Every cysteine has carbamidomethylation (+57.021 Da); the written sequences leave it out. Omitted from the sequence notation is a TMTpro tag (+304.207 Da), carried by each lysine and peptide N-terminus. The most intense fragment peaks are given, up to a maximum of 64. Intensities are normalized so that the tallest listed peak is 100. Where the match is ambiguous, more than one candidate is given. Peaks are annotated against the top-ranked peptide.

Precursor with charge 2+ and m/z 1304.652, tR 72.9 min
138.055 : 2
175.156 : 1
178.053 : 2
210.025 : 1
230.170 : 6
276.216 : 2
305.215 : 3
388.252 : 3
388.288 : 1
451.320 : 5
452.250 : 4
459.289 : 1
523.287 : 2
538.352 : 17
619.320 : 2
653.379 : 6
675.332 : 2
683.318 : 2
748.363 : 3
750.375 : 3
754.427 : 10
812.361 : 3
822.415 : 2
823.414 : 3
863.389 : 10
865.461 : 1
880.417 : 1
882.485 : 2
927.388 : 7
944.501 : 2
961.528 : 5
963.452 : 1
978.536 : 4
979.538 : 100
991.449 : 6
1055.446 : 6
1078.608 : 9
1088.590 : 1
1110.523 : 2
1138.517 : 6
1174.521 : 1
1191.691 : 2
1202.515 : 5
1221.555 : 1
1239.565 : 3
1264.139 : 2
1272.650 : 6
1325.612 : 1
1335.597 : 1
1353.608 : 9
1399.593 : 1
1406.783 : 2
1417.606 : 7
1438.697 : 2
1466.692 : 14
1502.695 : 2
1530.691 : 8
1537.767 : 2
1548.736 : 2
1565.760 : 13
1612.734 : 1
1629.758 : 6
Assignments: 451.32 (y1 +K); 538.35 (y2 +S); 653.38 (y3 +D); 754.43 (y4 +T); 882.49 (y5 +Q); 979.54 (y6 +P); 1078.61 (y7 +V); 1191.69 (y8 +L); 1406.78 (y10 +TN); 452.25 (b1 +M(ox)); 523.29 (b2 +A); 683.32 (b3 +C); 812.36 (b4 +E); 927.39 (b5 +D); 1055.45 (b6 +Q); 1202.52 (b7 +F); 1417.61 (b9 +TN); 1530.69 (b10 +L); 1629.76 (b11 +V); 865.46 (y5-NH3); 961.53 (y6-H2O); 459.29 (b2-CH4SO); 619.32 (b3-CH4SO); 748.36 (b4-CH4SO); 863.39 (b5-CH4SO); 991.45 (b6-CH4SO); 1138.52 (b7-CH4SO); 1239.57 (b8-CH4SO); 1353.61 (b9-CH4SO); 1399.59 (b9-H2O); 1466.69 (b10-CH4SO); 1565.76 (b11-CH4SO); 1612.73 (b11-NH3); 1174.52 (a7); 1502.70 (a10); 1272.65 (precursor-CH4SO++); 305.22 (intact tag)
Possible sequences:
1) M(ox)ACEDQFTNLVPQTDSK, probability 0.99
Modified residues: oxidation on M1; Monoisotopic mass: 2607.2806 Da; Share of listed intensity explained: 85%; Backbone bonds with an ion: 15 of 16; From protein: Aldehyde oxidase 3 (Aox3, G3X982); Protein positions: 1309-1325; Measured neutral mass: 2607.289 Da; Residues whose order the peaks leave open: T8-N9

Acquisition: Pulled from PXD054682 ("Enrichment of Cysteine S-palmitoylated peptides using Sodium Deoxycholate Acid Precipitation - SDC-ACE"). Species listed for the study: Acyrthosiphon pisum and Mus musculus. Recorded for this sample: material: tissue membrane protein fraction (pooled TMT mix of six tissues); tmt channels: kidney, heart, brain, liver, brown adipose tissue, white adipose tissue (2 replicates each), tissue mixture; extract: SDC-ACE enriched de-palmitoylated peptides; method: TMTpro labelling, high pH RP fractionation, Orbitrap Exploris 480, HCD; fraction: high pH fraction 04. Proteins were subjected to digestion with trypsin. MS/MS fragmentation: HCD.